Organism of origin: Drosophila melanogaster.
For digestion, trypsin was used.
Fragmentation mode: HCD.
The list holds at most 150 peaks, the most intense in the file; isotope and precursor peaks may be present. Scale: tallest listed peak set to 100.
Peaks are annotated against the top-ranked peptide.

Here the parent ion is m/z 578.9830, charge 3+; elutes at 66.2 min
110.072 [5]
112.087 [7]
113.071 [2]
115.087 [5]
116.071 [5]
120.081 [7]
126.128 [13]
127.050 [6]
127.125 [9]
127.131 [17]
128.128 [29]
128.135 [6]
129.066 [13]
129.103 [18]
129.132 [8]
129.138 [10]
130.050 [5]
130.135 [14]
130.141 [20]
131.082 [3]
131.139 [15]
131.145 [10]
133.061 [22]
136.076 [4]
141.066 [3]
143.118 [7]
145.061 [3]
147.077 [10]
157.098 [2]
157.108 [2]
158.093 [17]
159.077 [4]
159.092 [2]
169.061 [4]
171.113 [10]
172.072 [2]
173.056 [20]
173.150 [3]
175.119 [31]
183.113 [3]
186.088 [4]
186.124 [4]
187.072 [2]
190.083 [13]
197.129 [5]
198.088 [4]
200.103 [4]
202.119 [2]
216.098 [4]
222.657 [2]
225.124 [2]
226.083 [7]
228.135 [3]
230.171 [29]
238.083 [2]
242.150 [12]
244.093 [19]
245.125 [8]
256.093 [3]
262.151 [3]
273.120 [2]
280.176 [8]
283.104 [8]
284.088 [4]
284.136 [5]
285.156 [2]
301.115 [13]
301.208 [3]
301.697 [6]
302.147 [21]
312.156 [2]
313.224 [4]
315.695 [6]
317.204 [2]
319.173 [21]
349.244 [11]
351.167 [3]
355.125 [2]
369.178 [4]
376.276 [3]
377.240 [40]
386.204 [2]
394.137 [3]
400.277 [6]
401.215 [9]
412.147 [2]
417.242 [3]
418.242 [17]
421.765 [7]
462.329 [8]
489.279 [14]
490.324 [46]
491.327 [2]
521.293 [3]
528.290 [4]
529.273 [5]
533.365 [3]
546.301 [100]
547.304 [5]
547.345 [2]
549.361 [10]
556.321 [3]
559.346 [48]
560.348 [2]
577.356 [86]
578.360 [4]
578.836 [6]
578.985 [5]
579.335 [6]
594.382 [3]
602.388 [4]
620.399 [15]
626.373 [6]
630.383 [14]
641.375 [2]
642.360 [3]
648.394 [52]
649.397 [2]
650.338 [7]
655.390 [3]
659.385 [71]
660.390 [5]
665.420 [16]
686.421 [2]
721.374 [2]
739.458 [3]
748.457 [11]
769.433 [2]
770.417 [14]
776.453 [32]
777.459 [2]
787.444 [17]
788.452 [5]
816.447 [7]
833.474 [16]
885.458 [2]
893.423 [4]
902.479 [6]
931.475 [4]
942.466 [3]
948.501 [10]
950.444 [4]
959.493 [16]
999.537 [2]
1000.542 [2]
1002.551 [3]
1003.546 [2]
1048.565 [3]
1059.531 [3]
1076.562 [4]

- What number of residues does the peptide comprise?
  The peptide has 15 residues.

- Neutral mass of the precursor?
  From (m/z − 1.00728) × 3 we get 1733.927 Da.

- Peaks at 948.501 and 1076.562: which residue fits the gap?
  Here the gap is 128.061, a match for glutamine (Q) with its residue mass of 128.059.

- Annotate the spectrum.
  - 546.301: y6
- 577.356: b3
- 659.385: y7
- 648.394: b4
- 559.346: b3-H2O
- 490.324: b2
- 377.240: b1
- 776.453: b5
- 175.119: y1
- 230.171: whole tag
- 128.128: tag reporter
- 319.173: y3
- 302.147: y3-NH3
- 130.141: tag reporter
- 173.056: int. GD
- 244.093: int. DQ
- 129.103: int. VG-CO
- 418.242: y4
- 127.131: tag reporter
- 158.093: y1-NH3
- 787.444: y8
- 959.493: y10
- 833.474: b6
- 131.139: tag reporter
- 620.399: a4
- 770.417: y8-NH3
- 130.135: tag reporter
- 489.279: y5
- 630.383: b4-H2O
- 129.066: int. GA
- 126.128: tag reporter
- 301.115: int. QGD
- 242.150: int. QL
- 748.457: a5
- 349.244: a1
- 129.138: tag reporter
- 948.501: b7
- 171.113: int. LG
- 131.145: tag reporter
- 549.361: a3
- 127.125: tag reporter
- 401.215: y4-NH3
- 462.329: a2
- 245.125: y2-NH3
- 129.132: tag reporter
- 112.087: imm. R-NH3
- 143.118: int. LG-CO
- 120.081: imm. F
- 816.447: b6-NH3
- 902.479: y9
- 128.135: tag reporter
- 127.050: int. GS-H2O
- 578.985: precursor³⁺
- 660.390: y7+i
- 547.304: y6+i
- 529.273: y6-NH3
- 788.452: y8+i
- 200.103: int. AQ
- 1076.562: b8
- 528.290: y6-H2O
- 578.360: b3+i
- 931.475: b7-NH3
- 186.088: int. QG
- 216.098: int. DQ-CO
- 159.077: int. SA
- 228.135: int. GAV
- 262.151: y2
- 131.082: int. SA-CO
- 141.066: int. SA-H2O
- 145.061: int. GS
- 1048.565: a8
- 942.466: y10-NH3
- 642.360: y7-NH3
- 1059.531: b8-NH3
- 649.397: b4+i
- 769.433: y8-H2O
- 641.375: y7-H2O
- 777.459: b5+i
- 491.327: b2+i
- 157.098: int. VG
- 560.348: b3-H2O+i
- 157.108: y1-H2O
- 285.156: int. GAVG

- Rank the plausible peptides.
  #1 (+229.16)-FLSAQGDQLGAVGSR	very strong

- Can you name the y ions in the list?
  y1, y2, y3, y4, y5, y6, y7, y8, y9 and y10.

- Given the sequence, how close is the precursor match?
  We calculate m/z 578.9827, so the error is +0.5 ppm.